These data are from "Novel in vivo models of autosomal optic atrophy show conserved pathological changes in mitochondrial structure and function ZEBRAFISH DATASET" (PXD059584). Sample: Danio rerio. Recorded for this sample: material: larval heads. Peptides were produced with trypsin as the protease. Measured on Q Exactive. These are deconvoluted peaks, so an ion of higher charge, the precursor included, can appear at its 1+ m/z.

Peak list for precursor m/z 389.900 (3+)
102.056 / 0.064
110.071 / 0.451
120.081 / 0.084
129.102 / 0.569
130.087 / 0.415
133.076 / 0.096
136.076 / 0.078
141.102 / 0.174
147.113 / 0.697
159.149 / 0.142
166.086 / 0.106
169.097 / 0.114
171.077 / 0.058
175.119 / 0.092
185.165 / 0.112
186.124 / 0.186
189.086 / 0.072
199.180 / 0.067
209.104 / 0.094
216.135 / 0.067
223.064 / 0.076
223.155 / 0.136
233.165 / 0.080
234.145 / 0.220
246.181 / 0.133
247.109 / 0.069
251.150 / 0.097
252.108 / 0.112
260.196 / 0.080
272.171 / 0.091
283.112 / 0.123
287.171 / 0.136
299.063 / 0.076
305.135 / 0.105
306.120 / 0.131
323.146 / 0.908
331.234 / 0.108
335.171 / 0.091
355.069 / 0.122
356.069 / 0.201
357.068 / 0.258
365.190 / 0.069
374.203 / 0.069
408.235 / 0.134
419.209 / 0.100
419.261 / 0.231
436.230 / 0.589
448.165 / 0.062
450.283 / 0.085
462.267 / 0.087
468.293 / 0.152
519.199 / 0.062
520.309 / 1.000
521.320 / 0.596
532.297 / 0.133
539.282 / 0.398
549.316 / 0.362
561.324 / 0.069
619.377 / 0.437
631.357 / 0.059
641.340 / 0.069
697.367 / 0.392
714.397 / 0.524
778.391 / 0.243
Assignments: y1 +K (147.113) | y2 +S (234.145) | y3 +K[Carbamidomethyl] (419.261) | y4 +T (520.309) | y5 +V (619.377) | b3 +ANH (323.146) | b4 +I (436.230) | b5 +I (549.316) | y1-H2O (129.102) | y1-NH3 (130.087) | y2-H2O (216.135) | b3-H2O (305.135) | b3-NH3 (306.120) | b6-NH3 (631.357) | a4 (408.235) | a5 (521.320) | HI-CO internal (223.155) | HI internal (251.150) | NH internal (252.108) | TK[Carbamidomethyl] internal (287.171) | NHI internal (365.190) | TK[Carbamidomethyl]S internal (374.203) | immonium H (110.071)
Peptide call: ANHIIVTK[Carbamidomethyl]SK
ID confidence: 90%
PTMs: carbamidomethylation on K8 | Calculated monoisotopic mass: 1166.6772 Da | Bond coverage: 7 of 9 | Neutral mass: 1166.678 Da | Residues the ladder does not order: A1-H3